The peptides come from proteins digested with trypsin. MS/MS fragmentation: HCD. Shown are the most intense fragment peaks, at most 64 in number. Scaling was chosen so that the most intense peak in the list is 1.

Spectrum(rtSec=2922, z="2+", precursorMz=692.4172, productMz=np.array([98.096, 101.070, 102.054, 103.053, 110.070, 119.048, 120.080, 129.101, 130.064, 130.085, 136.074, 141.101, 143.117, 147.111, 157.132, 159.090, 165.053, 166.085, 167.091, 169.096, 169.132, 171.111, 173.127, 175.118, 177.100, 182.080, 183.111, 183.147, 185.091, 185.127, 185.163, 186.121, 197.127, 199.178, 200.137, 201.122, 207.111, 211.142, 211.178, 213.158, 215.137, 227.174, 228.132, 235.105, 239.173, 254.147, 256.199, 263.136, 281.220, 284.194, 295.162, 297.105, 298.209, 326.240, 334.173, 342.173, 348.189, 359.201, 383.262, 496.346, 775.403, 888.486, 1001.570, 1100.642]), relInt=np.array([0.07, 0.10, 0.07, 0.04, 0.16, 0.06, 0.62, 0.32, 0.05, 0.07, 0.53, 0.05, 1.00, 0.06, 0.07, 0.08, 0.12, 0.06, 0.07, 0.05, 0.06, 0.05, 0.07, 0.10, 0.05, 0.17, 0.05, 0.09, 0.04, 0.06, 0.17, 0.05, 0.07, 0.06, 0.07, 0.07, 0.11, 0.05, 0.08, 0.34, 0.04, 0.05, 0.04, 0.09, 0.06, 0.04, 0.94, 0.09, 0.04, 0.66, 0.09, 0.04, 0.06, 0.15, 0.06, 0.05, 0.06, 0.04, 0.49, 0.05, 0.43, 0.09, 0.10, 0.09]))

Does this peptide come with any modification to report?
Yes, it is modified: carbamidomethylation on the N-terminus.

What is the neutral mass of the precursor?
1382.820 Da. Working: subtract the proton mass 1.00728 from the m/z, then multiply by 2.

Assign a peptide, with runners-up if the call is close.
[Carbamidomethyl]-LLVLLPVGYPSR (good)

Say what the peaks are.
136.074: Imm-Y | 143.117: a1 | 169.132: int. PV-28 | 171.111: b1 | 175.118: y1 | 183.147: int. LP-28 | 185.091: int. PS | 185.163: int. LV-28 | 197.127: int. PV | 199.178: int. LL-28 | 211.142: int. LP | 213.158: int. LV | 227.174: int. LL | 254.147: int. PVG | 256.199: a2 | 284.194: b2 | 326.240: int. LVL | 342.173: y3-17 | 359.201: y3 | 383.262: b3 | 496.346: b4 | 775.403: y7 | 888.486: y8 | 1001.570: y9 | 1100.642: y10